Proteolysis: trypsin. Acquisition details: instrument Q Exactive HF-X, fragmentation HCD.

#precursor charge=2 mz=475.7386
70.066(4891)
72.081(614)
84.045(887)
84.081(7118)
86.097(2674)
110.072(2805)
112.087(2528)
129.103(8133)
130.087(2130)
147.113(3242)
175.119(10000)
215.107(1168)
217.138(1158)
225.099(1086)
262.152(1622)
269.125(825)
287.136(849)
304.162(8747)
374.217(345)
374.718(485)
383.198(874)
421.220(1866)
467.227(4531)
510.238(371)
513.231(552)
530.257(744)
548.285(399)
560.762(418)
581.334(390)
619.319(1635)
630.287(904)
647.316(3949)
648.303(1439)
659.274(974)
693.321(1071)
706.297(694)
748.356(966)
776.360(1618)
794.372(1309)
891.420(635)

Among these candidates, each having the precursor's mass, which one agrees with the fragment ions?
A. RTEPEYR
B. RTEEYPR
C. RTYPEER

Option C.

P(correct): 0.99
Peak assignments: immonium P 70.07, immonium E-H2O 84.05, immonium R-NH3 112.09, y(1) 175.12, y(2)-NH3 287.14, y(2) 304.16, b(3) 421.22, prec-NH3²⁺ 467.23, y(4)-NH3 513.23, y(4) 530.26, a(5) 619.32, b(5)-NH3 630.29, b(5) 647.32, y(5) 693.32, b(6) 776.36, y(6) 794.37